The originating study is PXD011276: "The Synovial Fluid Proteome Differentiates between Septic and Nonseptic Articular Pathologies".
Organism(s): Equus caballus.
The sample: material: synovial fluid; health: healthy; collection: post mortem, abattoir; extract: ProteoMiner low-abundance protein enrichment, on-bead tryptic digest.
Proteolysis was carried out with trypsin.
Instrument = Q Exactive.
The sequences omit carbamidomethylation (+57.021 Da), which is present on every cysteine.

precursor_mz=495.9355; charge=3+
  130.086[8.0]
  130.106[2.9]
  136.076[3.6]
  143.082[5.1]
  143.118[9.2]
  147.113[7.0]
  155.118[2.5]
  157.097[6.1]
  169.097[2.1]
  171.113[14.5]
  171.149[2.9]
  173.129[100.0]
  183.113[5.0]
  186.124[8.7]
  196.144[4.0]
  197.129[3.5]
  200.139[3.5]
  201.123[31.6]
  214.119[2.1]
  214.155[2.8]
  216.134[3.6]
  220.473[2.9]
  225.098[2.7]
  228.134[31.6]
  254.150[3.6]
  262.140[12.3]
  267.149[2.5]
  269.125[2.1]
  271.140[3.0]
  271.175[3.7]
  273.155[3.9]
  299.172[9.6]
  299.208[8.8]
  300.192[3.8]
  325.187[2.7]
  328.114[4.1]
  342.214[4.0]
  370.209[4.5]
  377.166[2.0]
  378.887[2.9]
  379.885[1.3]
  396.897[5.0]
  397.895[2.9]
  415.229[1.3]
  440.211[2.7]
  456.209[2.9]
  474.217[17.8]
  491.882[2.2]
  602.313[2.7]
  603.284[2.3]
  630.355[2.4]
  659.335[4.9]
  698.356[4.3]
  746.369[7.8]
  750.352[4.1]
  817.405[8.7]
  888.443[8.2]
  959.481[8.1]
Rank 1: TVVAGVAAASGKPDDK
Probability: 99%
Elemental formula: C63H108N18O23; Calculated monoisotopic mass: 1484.7835 Da; Error: +0.8 ppm; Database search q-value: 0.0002; Protein: Calpastatin (CAST, A0A3Q2LD09); Stretches of unproven order: T1-V2, A4-V6
Fragment annotation:
  130.086[8.0] = y1-NH3
  130.106[2.9] = unassigned
  136.076[3.6] = unassigned
  143.082[5.1] = AA internal
  143.118[9.2] = VA-CO internal
  147.113[7.0] = y1
  155.118[2.5] = unassigned
  157.097[6.1] = GV internal
  169.097[2.1] = unassigned
  171.113[14.5] = VA internal
  171.149[2.9] = unassigned
  173.129[100.0] = a2
  183.113[5.0] = b2-H2O
  186.124[8.7] = GK internal
  196.144[4.0] = unassigned
  197.129[3.5] = unassigned
  200.139[3.5] = unassigned
  201.123[31.6] = b2
  214.119[2.1] = AAA internal
  214.155[2.8] = unassigned
  216.134[3.6] = unassigned
  220.473[2.9] = unassigned
  225.098[2.7] = unassigned
  228.134[31.6] = VAG internal
  254.150[3.6] = unassigned
  262.140[12.3] = y2
  267.149[2.5] = unassigned
  269.125[2.1] = unassigned
  271.140[3.0] = unassigned
  271.175[3.7] = unassigned
  273.155[3.9] = SGK internal
  299.172[9.6] = AGVA internal
  299.208[8.8] = unassigned
  300.192[3.8] = b3
  325.187[2.7] = unassigned
  328.114[4.1] = PDD internal
  342.214[4.0] = unassigned
  370.209[4.5] = SGKP internal
  377.166[2.0] = y3
  378.887[2.9] = unassigned
  379.885[1.3] = unassigned
  396.897[5.0] = unassigned
  397.895[2.9] = unassigned
  415.229[1.3] = unassigned
  440.211[2.7] = unassigned
  456.209[2.9] = y4-H2O
  474.217[17.8] = y4
  491.882[2.2] = unassigned
  602.313[2.7] = y5
  603.284[2.3] = unassigned
  630.355[2.4] = unassigned
  659.335[4.9] = y6
  698.356[4.3] = unassigned
  746.369[7.8] = y7
  750.352[4.1] = unassigned
  817.405[8.7] = y8
  888.443[8.2] = y9
  959.481[8.1] = y10